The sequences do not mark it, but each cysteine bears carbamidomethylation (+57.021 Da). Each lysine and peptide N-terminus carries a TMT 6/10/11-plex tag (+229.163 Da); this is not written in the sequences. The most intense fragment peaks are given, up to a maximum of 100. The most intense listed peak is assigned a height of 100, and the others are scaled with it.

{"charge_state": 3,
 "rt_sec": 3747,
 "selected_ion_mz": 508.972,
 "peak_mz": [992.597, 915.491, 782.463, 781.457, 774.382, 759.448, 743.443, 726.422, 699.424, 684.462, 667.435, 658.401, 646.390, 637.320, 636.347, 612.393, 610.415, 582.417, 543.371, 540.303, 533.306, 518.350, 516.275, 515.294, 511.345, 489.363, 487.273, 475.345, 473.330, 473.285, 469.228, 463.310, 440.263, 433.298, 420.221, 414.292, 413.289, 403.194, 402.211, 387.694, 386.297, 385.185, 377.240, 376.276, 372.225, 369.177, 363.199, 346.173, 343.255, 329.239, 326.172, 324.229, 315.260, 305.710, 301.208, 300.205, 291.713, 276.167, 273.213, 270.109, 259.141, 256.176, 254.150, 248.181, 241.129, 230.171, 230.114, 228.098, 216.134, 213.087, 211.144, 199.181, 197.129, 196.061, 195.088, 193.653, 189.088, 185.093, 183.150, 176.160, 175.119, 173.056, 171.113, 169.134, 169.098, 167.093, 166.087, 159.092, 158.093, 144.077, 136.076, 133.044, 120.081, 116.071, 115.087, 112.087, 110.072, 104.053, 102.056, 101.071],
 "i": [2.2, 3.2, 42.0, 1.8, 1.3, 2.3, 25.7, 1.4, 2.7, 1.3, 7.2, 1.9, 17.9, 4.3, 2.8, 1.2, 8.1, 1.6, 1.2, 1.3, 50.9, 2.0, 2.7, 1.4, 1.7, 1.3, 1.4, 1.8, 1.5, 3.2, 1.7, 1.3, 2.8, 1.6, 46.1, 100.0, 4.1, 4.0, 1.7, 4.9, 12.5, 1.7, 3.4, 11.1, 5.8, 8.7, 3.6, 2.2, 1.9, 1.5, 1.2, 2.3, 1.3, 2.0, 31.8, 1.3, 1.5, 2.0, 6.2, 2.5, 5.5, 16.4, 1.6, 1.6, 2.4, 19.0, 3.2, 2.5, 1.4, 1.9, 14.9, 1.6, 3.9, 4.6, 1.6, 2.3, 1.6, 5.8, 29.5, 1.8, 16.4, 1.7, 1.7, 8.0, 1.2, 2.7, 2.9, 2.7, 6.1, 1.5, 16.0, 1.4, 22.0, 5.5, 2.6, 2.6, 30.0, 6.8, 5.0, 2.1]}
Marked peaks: y1 (175.119); y2 (276.167); y3 (363.199); y4 (420.221); y5 (533.306); y6 (646.390); y7 (743.443); y7++ (372.225); y9 (915.491); b1 (301.208); b2 (414.292); b3 (511.345); b4 (610.415); b5 (667.435); b6 (782.463); b8 (992.597); y1-NH3 (158.093); y2-NH3 (259.141); y3-NH3 (346.173); y4-H2O (402.211); y4-NH3 (403.194); y5-H2O (515.294); y5-NH3 (516.275); y7-NH3 (726.422); a1 (273.213); a2 (386.297); a4 (582.417); PV-CO internal (169.134); LG internal (171.113); GD internal (173.056); IP-CO internal (183.150); DP-CO internal (185.093); ST internal (189.088); PV internal (197.129); IP internal (211.144); DP internal (213.087); PVG internal (254.150); GDP internal (270.109); PLL internal (324.229); DPL internal (326.172); PVGD internal (369.177); immonium R-NH3 (112.087); cleaved tag (230.171)
Proposed peptides:
- AIPVGDPLLGSTR: 99%
Molecular formula: C65[13C]4H118N17[15N]O20 | Calculated mass: 1523.8874 Da | Cleavages seen: 12 of 12 | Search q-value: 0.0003 | Source protein: Aldehyde dehydrogenase 9 family, member A1a, tandem duplicate 2 (ALDH9A1, A0A669CND6) | Precursor neutral mass: 1523.894 Da

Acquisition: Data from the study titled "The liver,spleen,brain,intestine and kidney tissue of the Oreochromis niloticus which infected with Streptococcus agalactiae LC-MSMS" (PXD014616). The analysed material came from Oreochromis niloticus niloticus. Cleaved with trypsin. These are HCD spectra acquired on Q Exactive.